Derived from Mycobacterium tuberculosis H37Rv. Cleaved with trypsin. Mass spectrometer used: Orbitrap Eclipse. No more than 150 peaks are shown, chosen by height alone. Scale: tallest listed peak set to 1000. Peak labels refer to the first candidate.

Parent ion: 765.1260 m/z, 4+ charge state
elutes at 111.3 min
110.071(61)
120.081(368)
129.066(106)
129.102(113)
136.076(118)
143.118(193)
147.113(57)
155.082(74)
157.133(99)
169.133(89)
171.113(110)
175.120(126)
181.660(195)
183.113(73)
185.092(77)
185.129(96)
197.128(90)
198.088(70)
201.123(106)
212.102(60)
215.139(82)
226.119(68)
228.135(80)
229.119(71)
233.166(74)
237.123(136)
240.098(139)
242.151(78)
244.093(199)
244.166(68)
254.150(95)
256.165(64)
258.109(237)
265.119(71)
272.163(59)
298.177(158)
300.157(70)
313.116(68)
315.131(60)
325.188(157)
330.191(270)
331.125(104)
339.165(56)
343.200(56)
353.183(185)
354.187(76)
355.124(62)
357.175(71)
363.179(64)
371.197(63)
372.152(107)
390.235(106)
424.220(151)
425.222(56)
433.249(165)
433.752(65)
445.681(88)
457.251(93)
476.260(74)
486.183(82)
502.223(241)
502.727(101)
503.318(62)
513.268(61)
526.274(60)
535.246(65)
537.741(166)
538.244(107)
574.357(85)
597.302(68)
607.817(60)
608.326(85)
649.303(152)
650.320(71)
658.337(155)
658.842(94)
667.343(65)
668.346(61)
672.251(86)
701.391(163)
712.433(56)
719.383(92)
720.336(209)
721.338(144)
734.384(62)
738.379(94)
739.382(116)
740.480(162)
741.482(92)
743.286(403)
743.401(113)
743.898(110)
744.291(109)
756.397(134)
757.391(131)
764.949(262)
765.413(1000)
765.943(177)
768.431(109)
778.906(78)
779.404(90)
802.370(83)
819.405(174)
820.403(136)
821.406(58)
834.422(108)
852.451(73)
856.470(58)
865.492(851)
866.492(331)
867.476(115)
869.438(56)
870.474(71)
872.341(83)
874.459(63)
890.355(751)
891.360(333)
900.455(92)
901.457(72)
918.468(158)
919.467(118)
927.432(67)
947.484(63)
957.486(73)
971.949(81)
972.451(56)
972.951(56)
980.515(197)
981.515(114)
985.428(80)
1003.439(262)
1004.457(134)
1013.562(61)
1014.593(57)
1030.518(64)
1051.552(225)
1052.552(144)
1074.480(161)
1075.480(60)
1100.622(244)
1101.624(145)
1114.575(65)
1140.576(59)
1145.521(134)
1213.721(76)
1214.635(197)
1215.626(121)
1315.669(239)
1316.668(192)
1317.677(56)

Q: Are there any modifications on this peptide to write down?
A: No reportable modification.

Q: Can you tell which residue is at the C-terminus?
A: Lysine (K).

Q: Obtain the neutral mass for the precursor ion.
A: Result 3056.475 Da; calc: (m/z − 1.00728) × 4.

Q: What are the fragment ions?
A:
ion	m/z
y1	147.113
y4	390.235
y5	503.318
y6	574.357
y8	768.431
y9	865.492
y9(2+)	433.249
y10	980.515
y11	1051.552
y11(2+)	526.274
y12	1214.635
y12(2+)	607.817
y13	1315.669
y13(2+)	658.337
y15(2+)	743.401
y16(2+)	778.906
y18(2+)	900.455
b5	486.183
b7	672.251
b8	743.286
b9	890.355
b10	1003.439
b11	1074.480
b12	1145.521
y1-H2O	129.102
y2-NH3	201.123
y3-NH3	272.163
y15-H2O(2+)	734.384
y17-NH3(2+)	834.422
b9-H2O	872.341
b10-H2O	985.428
a2	185.092
AGI internal	242.151
LAA internal	256.165
DAA internal	258.109
ALD internal	300.157
DQA internal	315.131
AGIT internal	343.200
LDQ internal	357.175
PGHA internal	363.179
AALD internal	371.197
DQAG internal	372.152
PGHAI internal	476.260
immonium H	110.071
immonium F	120.081
immonium Y	136.076
y9(2+) M+1	433.752
y13(2+) M+1	658.842
y15(2+) M+1	743.898
b8 M+1	744.291
y16(2+) M+1	779.404
y9 M+1	866.492
b9 M+1	891.360
y10 M+1	981.515
y11 M+1	1052.552
b11 M+1	1075.480
y13 M+1	1316.668
y13 M+2	1317.677

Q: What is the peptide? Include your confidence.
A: DPTGDDAAFLAALDQAGITYADPGHAITAAK
Reliability: 95%
Alternatives: PDTGDDAAFLAALDQAGITYADPGHAITAAK [5%]

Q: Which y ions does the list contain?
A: y1, y4, y5, y6, y8, y9, y10, y11, y12, y13, y15, y16 and y18.